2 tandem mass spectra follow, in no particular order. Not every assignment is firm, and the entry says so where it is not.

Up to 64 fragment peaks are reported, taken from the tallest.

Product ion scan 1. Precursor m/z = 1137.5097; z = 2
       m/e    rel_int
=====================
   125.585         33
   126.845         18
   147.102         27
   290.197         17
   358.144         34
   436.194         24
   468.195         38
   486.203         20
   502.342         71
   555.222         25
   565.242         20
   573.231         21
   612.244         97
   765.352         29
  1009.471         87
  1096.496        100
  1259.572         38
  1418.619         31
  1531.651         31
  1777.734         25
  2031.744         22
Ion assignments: b3 358.14; y3 436.19; b4-H2O 468.20; b4 486.20; b5-H2O 555.22; y4 565.24; b5 573.23; b6-H2O 612.24; y6 765.35; y8 1009.47; y9 1096.50; y10 1259.57
Sequence: C(pyrocam)LTQSGINGTYSPFSLETC(cam)R, uncertain

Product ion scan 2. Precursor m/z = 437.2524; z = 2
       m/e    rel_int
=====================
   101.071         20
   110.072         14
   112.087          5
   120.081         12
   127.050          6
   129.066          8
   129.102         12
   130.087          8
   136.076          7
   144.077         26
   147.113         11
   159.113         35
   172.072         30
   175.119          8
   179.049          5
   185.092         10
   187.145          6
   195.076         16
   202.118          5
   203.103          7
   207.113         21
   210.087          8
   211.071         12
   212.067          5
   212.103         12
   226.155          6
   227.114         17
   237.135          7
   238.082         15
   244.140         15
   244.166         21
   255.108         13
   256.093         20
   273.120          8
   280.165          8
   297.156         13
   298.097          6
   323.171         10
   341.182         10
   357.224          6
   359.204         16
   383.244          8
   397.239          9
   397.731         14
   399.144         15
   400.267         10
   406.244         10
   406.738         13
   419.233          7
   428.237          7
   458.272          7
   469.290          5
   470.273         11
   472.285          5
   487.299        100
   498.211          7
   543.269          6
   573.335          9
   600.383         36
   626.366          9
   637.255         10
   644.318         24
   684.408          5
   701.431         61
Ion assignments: immonium R-NH3 112.09; y1-H2O 129.10; y1-NH3 130.09; y1 147.11; b4-NH3(2+) 185.09; y3-NH3 383.24; y3 400.27; parent-NH3(2+) 428.24; y4-H2O 469.29; y4-NH3 470.27; y4 487.30
Sequence: KAEGSPRK as its M+1 isotope, outside chance

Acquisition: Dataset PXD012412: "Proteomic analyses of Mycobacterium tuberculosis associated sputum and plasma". Species in the dataset: Mycobacterium tuberculosis and Homo sapiens. Conditions of this sample: extract: FASP tryptic digest. Digestion: trypsin. Instrument: Q Exactive (fragmentation by HCD).